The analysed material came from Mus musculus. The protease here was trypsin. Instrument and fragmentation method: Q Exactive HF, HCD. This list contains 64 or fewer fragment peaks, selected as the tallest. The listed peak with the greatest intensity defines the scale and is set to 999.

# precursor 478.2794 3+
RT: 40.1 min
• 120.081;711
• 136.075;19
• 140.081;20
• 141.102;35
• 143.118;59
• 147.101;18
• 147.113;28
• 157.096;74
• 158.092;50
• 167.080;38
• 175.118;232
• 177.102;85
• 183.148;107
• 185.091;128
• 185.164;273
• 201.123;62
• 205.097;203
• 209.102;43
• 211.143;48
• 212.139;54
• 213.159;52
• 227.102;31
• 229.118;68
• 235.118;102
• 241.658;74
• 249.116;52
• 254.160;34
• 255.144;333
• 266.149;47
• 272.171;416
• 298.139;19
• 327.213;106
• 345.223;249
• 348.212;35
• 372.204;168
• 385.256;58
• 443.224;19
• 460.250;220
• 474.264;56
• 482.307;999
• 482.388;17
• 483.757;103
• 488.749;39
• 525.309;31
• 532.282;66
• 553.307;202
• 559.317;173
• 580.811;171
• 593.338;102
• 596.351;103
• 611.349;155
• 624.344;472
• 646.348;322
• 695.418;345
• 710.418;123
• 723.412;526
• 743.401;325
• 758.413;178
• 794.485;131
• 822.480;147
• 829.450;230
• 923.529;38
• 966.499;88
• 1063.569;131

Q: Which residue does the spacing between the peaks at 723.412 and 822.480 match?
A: Peak-to-peak difference 99.068; matches valine (V), residue mass 99.068.

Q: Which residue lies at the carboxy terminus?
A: R, arginine.

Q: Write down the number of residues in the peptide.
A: A total of 13 residues.

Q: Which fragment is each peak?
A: 143.118 = a2, 158.092 = y1-NH3, 175.118 = y1, 183.148 = internal-PI-CO, 201.123 = internal-VE-CO, 211.143 = internal-PI, 227.102 = internal-PE, 229.118 = internal-VE, 241.658 = y4++, 254.160 = y2-H2O, 255.144 = y2-NH3, 272.171 = y2, 298.139 = internal-PEA, 327.213 = b3, 385.256 = y3, 482.307 = y4, 525.309 = a5, 553.307 = b5, 593.338 = y5-H2O, 596.351 = a6, 611.349 = y5, 624.344 = b6, 695.418 = a7, 710.418 = y6, 723.412 = b7, 794.485 = a8, 822.480 = b8

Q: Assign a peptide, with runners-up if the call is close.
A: AVRPEAVVEPIPR [99%]

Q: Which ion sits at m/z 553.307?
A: The m/z 553.307 peak is b5, meaning the first 5 residues (AVRPE), charge 1+.